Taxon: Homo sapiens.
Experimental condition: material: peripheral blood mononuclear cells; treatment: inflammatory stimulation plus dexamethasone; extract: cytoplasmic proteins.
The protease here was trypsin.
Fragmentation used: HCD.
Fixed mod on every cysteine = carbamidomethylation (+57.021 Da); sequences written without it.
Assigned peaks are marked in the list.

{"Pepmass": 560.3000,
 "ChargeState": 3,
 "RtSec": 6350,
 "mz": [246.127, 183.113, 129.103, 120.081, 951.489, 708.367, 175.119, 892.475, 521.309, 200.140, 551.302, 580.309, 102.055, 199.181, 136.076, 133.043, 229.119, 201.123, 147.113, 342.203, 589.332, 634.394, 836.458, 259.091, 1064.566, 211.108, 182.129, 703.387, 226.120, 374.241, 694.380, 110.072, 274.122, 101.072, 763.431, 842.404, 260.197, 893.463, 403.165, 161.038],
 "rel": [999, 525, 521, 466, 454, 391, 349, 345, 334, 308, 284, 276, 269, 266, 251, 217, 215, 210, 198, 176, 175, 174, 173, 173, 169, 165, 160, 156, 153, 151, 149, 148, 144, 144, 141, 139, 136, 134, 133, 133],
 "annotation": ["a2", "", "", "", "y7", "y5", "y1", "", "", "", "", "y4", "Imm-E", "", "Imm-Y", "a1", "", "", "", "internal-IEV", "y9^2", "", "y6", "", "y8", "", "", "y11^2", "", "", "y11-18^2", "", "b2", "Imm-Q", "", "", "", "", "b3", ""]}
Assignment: CIEVLIDKQYIER
ID confidence: very strong
Theoretical neutral mass: 1677.8760 Da | Precursor error: +1.3 ppm | Backbone bonds with an ion: 9 of 12 | Protein match: Cullin-2 (CUL2, Q13617) | Measured neutral mass: 1677.878 Da | Order not fixed by the main ion series: C1-I2, Y10-E12